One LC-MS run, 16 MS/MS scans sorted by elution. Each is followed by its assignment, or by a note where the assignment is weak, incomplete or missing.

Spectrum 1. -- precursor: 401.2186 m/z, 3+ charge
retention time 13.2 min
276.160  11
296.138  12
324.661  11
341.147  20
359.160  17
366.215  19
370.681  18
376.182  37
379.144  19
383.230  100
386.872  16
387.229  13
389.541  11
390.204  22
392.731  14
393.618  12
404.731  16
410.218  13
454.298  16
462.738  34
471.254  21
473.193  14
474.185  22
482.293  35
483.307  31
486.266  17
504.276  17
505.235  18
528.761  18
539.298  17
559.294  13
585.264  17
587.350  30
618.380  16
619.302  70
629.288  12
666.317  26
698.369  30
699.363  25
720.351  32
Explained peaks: 376.18: y3 +DNK; 504.28: y4 +K; 619.30: y5 +D; 720.35: y6 +T; 410.22: y7 2+ +V; 383.23: b3 +[+26.0157]-KLD; 482.29: b4 +V; 698.37: b6 +TD; 471.25: b8 2+ +KD; 359.16: y3-NH3; 486.27: y4-H2O; 404.73: b7-H2O 2+; 462.74: b8-NH3 2+; 454.30: a4
Call: [+26.0157]-KLDVTDKDNK (confidence 80%)

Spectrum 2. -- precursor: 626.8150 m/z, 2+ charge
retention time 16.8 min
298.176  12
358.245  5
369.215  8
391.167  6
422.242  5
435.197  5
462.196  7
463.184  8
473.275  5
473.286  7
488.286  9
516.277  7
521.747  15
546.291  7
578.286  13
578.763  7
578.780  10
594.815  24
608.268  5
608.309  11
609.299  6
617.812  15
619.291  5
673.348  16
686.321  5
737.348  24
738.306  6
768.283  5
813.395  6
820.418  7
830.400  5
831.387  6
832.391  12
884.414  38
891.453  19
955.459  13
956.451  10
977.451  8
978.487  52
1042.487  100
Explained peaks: 422.24: y3 +M[+15.9949]KK; 608.31: y5 +AD; 737.35: y6 +E; 884.41: y7 +F; 955.46: y8 +A; 1042.49: y9 +S; 521.75: y9 2+; 578.29: y10 2+ +I; 298.18: b3 +PIS; 369.22: b4 +A; 516.28: b5 +F; 831.39: b8 +EAD; 358.25: y3-CH4SO; 473.28: y4-CH4SO; 673.35: y6-CH4SO; 820.42: y7-CH4SO; 891.45: y8-CH4SO; 978.49: y9-CH4SO; 546.29: y10-CH4SO 2+; 488.29: a5; 594.82: parent-CH4SO 2+; 617.81: parent-H2O 2+; 391.17: DM[+15.9949]K internal; 463.18: FEAD internal
Call: PISAFEADM[+15.9949]KK (confidence 99%)

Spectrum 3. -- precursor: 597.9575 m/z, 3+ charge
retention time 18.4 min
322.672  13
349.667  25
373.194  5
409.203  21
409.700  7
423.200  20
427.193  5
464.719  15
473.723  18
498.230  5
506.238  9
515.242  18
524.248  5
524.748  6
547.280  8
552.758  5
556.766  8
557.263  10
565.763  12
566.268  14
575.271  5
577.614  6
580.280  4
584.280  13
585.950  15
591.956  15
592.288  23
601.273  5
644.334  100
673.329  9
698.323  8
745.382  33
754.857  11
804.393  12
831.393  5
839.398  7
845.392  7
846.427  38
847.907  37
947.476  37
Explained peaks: 547.28: y5; 644.33: y6 +P; 322.67: y6 2+; 745.38: y7 +T; 373.19: y7 2+; 846.43: y8 +T; 947.48: y9 +T; 673.33: y12 2+ +HNF; 754.86: y13 2+ +Y; 804.39: y14 2+ +V; 847.91: y15 2+ +S; 584.28: b5; 698.32: b6 +N; 349.67: b6 2+; 845.39: b7 +F; 423.20: b7 2+; 473.72: b8 2+ +T; 524.25: b9 2+ +T; 839.40: y15-NH3 2+; 566.27: b5-H2O; 464.72: b8-H2O 2+; 515.24: b9-H2O 2+; 565.76: b10-H2O 2+; 591.96: parent-H2O 3+; 592.29: parent-NH3 3+; 427.19: TPNN internal; 498.23: PNNTA internal; 524.75: b9 2+ 13C
Call: PSVYHNFTTTPNNTAK (confidence 99%)

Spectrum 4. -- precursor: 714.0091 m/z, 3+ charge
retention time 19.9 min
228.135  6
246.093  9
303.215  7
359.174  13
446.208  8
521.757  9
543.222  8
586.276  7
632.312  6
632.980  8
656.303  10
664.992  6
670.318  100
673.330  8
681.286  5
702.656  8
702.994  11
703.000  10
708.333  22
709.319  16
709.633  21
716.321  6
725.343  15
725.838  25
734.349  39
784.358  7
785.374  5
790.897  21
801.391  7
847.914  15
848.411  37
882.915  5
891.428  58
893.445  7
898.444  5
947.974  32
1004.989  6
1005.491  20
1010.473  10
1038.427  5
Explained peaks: 303.22: y2 +KR; 521.76: y9 2+; 586.28: y10 2+ +E; 670.32: y12 2+ +PA; 734.35: y13 2+ +Q; 790.90: y14 2+ +L; 847.91: y15 2+ +N; 891.43: y16 2+ +S; 947.97: y17 2+ +L; 632.31: y17 3+; 1004.99: y18 2+ +N; 246.09: b2 +MN; 359.17: b3 +L; 446.21: b4 +S; 673.33: b6 +NL; 801.39: b7 +Q; 898.44: b8 +P; 725.34: y13-H2O 2+; 725.84: y13-NH3 2+; 882.92: y16-NH3 2+; 543.22: b5-NH3; 656.30: b6-NH3; 784.36: b7-NH3; 708.33: parent-NH3 3+; 228.14: NL internal
Call: MNLSNLQPAEGSTHNQN[+0.9840]KR (confidence 65%); else MNLSNLQPAEGSTHN[+0.9840]QNKR (confidence 20%); else MNLSNLQPAEGSTHNQ[+0.9840]NKR (confidence 10%)

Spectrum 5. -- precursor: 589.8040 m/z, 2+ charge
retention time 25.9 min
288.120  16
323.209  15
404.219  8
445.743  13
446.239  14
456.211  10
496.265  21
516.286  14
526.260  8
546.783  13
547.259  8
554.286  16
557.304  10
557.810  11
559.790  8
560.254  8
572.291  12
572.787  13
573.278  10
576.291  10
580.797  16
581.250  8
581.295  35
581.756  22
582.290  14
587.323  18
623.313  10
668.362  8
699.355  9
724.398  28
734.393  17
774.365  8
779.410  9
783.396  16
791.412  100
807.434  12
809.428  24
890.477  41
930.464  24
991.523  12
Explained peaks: 516.29: y4; 587.32: y5 +A; 734.39: y6 +F; 791.41: y7 +G; 890.48: y8 +V; 445.74: y8 2+; 288.12: b3 +TDA; 446.24: FAIN internal
Call: TDAVGFAINNR via the M+1 peak (confidence 99%)

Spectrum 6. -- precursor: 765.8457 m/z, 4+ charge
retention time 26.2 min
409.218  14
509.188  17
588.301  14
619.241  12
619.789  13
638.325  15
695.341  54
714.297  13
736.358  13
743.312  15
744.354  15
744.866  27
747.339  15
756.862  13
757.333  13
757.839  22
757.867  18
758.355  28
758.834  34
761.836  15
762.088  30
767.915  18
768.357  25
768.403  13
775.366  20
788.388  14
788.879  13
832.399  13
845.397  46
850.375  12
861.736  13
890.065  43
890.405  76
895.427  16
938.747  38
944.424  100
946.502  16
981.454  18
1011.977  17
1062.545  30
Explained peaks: 409.22: y3 +AYR; 638.33: y12 2+; 695.34: y13 2+ +N; 845.40: y16 2+ +N[+0.9840]GQ; 1011.98: y19 2+ +SFV; 890.07: y24 3+; 944.42: y25 3+ +Y; 509.19: YSEE internal; 890.41: y24 3+ 13C
Call: TQYSEEYHSFVN[+0.9840]GQNTTQGGTHLAAYR (confidence 40%); else TQYSEEYHSFVNGQN[+0.9840]TTQGGTHLAAYR (confidence 20%); else TQYSEEYHSFVNGQ[+0.9840]NTTQGGTHLAAYR (confidence 15%)

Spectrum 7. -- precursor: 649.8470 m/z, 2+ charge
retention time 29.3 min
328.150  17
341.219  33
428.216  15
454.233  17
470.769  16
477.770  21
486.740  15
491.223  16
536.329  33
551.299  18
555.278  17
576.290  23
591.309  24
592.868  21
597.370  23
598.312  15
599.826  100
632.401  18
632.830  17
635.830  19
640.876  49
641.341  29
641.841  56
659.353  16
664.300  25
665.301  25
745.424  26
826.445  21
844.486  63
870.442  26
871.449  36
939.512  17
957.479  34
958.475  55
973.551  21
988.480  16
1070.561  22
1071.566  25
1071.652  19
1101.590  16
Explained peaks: 659.35: y5; 870.44: y7 +PN; 957.48: y8 +S; 1070.56: y9 +L; 341.22: b3 +NLL; 576.29: b10 2+; 641.34: y5-H2O; 871.45: y7 13C; 958.48: y8 13C; 1071.57: y9 13C
Call: NLLSPNHDLFK via the M+1 peak (confidence 50%); else NLLSPNHDIFK via the M+1 peak (confidence 50%)

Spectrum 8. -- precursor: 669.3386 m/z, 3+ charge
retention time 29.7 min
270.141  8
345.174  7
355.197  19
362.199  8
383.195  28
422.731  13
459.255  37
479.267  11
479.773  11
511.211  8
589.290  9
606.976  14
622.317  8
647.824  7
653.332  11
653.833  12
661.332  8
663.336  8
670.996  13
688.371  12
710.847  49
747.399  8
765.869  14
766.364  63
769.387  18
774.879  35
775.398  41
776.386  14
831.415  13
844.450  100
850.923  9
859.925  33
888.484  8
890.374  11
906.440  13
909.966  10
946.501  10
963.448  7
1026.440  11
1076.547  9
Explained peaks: 362.20: y3 +TNK; 459.26: y4 +P; 622.32: y5 +Y; 769.39: y6 +F; 906.44: y7 +H; 653.33: y11 2+; 710.85: y12 2+ +N[+0.9840]; 774.88: y13 2+ +Q; 831.42: y14 2+ +L; 859.93: y15 2+ +G; 345.17: b4; 766.36: y13-NH3 2+; 850.92: y15-H2O 2+; 270.14: b3-H2O; 765.87: b14-NH3 2+; 663.34: parent-H2O 3+; 653.83: y11 2+ 13C
Call: STVGLQN[+0.9840]GQTIHFYPTNK (confidence 98%)

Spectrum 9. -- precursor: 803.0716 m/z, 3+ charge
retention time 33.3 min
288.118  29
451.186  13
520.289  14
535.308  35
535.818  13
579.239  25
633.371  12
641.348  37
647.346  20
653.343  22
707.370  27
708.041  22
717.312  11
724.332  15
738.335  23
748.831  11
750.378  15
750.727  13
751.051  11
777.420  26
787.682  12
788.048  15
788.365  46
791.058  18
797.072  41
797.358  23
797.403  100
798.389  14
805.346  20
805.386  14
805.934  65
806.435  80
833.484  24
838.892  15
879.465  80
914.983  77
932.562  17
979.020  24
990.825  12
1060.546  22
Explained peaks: 520.29: y4; 633.37: y5 +L; 833.48: y7 +TV; 932.56: y8 +V; 535.31: y9 2+ +H; 641.35: y11 2+ +PN[+0.9840]; 777.42: y14 2+ +GSK; 805.93: y15 2+ +G; 879.47: y16 2+ +F; 914.98: y17 2+ +A; 979.02: y18 2+ +Q; 1060.55: y19 2+ +Y; 707.37: y19 3+; 750.38: y20 3+ +E; 288.12: b3 +GTE; 451.19: b4 +Y; 579.24: b5 +Q; 797.36: b7 +AF; 738.34: b14 2+; 797.07: parent-H2O 3+; 797.40: parent-NH3 3+; 806.44: y15 2+ 13C
Call: GTEYQAFGGSKPN[+0.9840]HVTVLPFTR (confidence 95%)

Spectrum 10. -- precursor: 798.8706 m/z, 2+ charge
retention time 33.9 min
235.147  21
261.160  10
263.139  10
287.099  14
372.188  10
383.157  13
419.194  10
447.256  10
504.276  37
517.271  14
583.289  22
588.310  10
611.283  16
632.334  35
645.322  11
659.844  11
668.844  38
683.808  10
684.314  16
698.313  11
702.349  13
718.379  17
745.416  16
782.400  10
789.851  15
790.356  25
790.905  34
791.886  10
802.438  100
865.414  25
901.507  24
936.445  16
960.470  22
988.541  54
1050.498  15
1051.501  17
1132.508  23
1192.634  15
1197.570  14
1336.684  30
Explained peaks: 517.27: y4; 588.31: y5 +A; 702.35: y6 +N; 865.41: y7 +Y; 936.45: y8 +A; 1050.50: y9 +N; 1197.57: y10 +F; 287.10: b3 +NN[+0.9840]G; 383.16: b4-NH3; 790.36: parent-NH3 2+; 1051.50: y9 13C
Call: NN[+0.9840]GIFNAYNAVENR (confidence 95%)

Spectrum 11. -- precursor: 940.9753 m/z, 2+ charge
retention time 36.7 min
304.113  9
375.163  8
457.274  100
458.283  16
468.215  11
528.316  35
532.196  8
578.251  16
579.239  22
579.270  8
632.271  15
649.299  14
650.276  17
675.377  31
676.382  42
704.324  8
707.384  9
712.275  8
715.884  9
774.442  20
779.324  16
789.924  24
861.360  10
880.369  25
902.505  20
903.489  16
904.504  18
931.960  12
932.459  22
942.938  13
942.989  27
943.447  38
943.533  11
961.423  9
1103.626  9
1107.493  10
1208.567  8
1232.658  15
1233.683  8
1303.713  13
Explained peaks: 457.27: y4; 528.32: y5 +A; 675.38: y6 +F; 774.44: y7 +V; 902.51: y8 +Q; 715.88: y13 2+; 304.11: b3 +TSN[+0.9840]; 579.24: b5 +FQ; 650.28: b6 +A; 779.32: b7 +E; 880.37: b8 +T; 1107.49: b10 +VQ; 632.27: b6-H2O; 961.42: b9-H2O; 931.96: parent-H2O 2+; 932.46: parent-NH3 2+
Call: TSN[+0.9840]FQAETVQVFAPVNK (confidence 95%)

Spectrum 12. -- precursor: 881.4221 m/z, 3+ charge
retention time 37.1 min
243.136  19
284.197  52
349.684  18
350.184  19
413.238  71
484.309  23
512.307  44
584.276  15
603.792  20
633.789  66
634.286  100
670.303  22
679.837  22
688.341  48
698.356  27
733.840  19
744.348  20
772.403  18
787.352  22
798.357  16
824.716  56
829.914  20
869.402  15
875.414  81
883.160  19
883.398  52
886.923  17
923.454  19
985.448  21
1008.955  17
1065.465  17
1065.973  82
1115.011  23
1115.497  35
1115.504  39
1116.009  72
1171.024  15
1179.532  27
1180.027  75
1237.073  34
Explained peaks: 670.30: y6; 798.36: y7 +Q; 634.29: y11 2+; 886.92: y16 2+; 1065.97: y19 2+ +DQD; 1115.50: y20 2+ +V; 1180.03: y21 2+ +E; 824.72: y22 3+ +L; 284.20: b3 +GLL; 413.24: b4 +E; 512.31: b5 +V; 688.34: b13 2+; 772.40: b15 2+ +PA; 829.91: b16 2+ +N[+0.9840]; 1171.02: y21-H2O 2+; 679.84: b13-NH3 2+; 1115.01: b21-NH3 2+; 484.31: a5; 875.41: parent-H2O 3+; 243.14: LE internal; 1116.01: y20 2+ 13C
Call: GLLEVDQDHLGPTPAN[+0.9840]WQSADYSK (confidence 45%); else GLLEVDQDHLGPTPANWQSADYSK via the M+1 peak (confidence 40%)

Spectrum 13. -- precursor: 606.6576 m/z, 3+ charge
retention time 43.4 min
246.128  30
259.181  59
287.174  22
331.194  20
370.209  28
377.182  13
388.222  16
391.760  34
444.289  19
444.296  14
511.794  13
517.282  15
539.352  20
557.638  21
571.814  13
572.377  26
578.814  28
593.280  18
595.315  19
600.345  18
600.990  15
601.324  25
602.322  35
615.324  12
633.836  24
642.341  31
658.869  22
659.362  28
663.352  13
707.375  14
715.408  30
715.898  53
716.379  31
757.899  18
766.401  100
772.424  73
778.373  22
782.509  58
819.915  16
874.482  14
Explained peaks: 331.19: y3 +SPK; 444.29: y4 +L; 572.38: y5 +K; 782.51: y7 +PI; 391.76: y7 2+; 642.34: y11 2+; 766.40: y13 2+ +TF; 287.17: b2 +[+26.0157]-FL; 388.22: b3 +T; 663.35: b5 +FQ; 778.37: b6 +D; 511.79: y9-H2O 2+; 633.84: y11-NH3 2+; 707.38: y12-NH3 2+; 757.90: y13-NH3 2+; 370.21: b3-H2O; 517.28: b4-H2O; 259.18: a2; 600.99: parent-NH3 3+; 377.18: TFQ internal; 539.35: PIKLS internal; 601.32: parent-NH3 3+ 13C
Call: [+26.0157]-FLTFQDEEPIKLSPK (confidence 80%)

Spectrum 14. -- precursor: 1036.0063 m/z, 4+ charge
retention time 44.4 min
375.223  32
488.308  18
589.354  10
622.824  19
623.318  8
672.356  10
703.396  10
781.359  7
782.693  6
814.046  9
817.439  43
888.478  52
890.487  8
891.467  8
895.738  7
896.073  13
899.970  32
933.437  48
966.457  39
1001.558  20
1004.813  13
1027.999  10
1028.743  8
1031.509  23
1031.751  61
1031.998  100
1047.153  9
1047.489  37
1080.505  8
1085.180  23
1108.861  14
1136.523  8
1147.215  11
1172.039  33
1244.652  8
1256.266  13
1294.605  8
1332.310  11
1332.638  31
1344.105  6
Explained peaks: 375.22: y3 +DIK; 488.31: y4 +L; 589.35: y5 +T; 703.40: y6 +N; 817.44: y7 +N; 888.48: y8 +A; 1001.56: y9 +L; 1244.65: y11 +NE; 622.82: y11 2+; 672.36: y12 2+ +V; 899.97: y16 2+; 1136.52: b18 2+; 1172.04: b19 2+ +A; 814.05: b20 3+ +P; 895.74: b22 3+ +MN; 933.44: b23 3+ +I; 966.46: b24 3+ +V; 1047.49: b26 3+ +NE; 1085.18: b27 3+ +L; 1108.86: b28 3+ +A; 1256.27: b32 3+; 1294.61: b33 3+ +D; 1332.31: b34 3+ +I; 891.47: y16-NH3 2+; 1031.51: parent-H2O 4+; 1031.75: parent-NH3 4+; 896.07: b22 3+ 13C; 1032.00: parent-NH3 4+ 13C; 1332.64: b34 3+ 13C
Call: TLRPYDDKGNLEYYQN[+0.9840]NWAPMNIVNELANNTLDIK (confidence 25%); else TLRPYDDKGNLEYYQNN[+0.9840]WAPMNIVNELANNTLDIK (confidence 20%); else TLRPYDDKGN[+0.9840]LEYYQNNWAPMNIVNELANNTLDIK (confidence 20%); else TLRPYDDKGNLEYYQ[+0.9840]NNWAPMNIVNELANNTLDIK (confidence 5%)

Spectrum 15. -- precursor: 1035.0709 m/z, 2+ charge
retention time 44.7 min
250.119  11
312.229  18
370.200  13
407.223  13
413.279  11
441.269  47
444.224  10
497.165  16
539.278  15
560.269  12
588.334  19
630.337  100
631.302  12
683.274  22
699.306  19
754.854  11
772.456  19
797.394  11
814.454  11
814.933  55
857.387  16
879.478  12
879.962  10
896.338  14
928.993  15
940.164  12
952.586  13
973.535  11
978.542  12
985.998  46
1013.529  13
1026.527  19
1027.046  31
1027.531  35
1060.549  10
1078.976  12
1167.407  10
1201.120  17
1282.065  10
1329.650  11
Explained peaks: none
Call: not identified

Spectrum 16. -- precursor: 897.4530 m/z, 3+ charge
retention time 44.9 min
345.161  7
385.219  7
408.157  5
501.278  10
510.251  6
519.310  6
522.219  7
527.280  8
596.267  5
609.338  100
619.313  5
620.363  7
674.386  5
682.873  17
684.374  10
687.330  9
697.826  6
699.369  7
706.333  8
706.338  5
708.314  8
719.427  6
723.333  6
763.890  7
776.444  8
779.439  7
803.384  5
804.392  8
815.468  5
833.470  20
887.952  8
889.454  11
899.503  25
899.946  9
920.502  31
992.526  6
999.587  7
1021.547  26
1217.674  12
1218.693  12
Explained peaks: 519.31: y5; 620.36: y6 +T; 719.43: y7 +V; 776.44: y8 +G; 833.47: y9 +G; 920.50: y10 +S; 1021.55: y11 +T; 1217.67: y13 +PV; 609.34: y13 2+; 682.87: y14 2+ +F; 522.22: b5; 708.31: b7 +SV; 815.47: y9-H2O; 803.38: b8-H2O
Call: GTFN[+0.9840]TSVLGSFDVFPVTSGGVTTLTGK (confidence 85%)

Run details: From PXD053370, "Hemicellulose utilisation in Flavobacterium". The sample is from Flavobacterium sp. F52. Recorded for this sample: strain: DSM2064 (UW101); material: whole cells; medium: minimal A medium with xyloglucan. Digest: trypsin. Tandem mass spectra were obtained on Orbitrap Fusion.